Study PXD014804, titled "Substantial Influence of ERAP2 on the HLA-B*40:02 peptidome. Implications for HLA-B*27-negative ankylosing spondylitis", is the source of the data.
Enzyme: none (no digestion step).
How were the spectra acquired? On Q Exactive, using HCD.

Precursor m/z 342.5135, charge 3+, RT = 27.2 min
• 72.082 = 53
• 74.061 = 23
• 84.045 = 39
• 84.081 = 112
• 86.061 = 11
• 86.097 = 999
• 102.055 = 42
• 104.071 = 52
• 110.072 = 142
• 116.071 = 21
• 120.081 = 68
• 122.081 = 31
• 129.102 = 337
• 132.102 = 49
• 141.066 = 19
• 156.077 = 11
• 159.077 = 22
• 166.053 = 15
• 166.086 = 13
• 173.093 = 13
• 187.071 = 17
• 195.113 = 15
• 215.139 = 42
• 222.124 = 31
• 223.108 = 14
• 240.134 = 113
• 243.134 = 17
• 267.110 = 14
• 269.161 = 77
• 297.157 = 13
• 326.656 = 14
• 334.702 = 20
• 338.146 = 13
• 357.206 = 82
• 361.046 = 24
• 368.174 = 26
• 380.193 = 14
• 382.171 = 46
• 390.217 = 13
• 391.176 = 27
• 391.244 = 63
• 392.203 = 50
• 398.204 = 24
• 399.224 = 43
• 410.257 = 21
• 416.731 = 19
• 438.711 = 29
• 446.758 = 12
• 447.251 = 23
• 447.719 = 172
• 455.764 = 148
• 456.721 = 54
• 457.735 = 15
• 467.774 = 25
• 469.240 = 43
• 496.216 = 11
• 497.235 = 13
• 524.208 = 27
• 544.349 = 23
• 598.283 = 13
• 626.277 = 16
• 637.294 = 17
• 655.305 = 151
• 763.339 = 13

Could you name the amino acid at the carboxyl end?
L/I, leucine or isoleucine.

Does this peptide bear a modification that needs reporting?
None to report.

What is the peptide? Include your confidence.
IEKGEAEHL
Match probability: 0.99

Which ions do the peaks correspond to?
84.045 → E-18 immonium
84.081 → K-17 immonium
86.097 → L/I immonium
102.055 → E immonium
110.072 → H immonium
132.102 → y1
159.077 → internal GE-28
187.071 → internal GE
215.139 → a2
243.134 → b2
267.110 → internal EH
269.161 → y2
338.146 → internal AEH
380.193 → y3-18
392.203 → y7^2
398.204 → y3
438.711 → b8-18^2
447.719 → b8^2
456.721 → y8^2
469.240 → y4
598.283 → y5
637.294 → y6-18
655.305 → y6

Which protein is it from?
Testis-expressed protein 10 (TEX10, Q9NXF1), residues 811 to 819.

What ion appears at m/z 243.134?
The ion at m/z 243.134 is b2, corresponding to the first 2 residues (IE), charge 1+.

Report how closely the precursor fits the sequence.
theoretical_mz=342.5136; error=-0.2 ppm.

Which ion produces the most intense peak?
The peak at m/z 86.097 is the ion L/I immonium, which here means the immonium ion of leucine or isoleucine.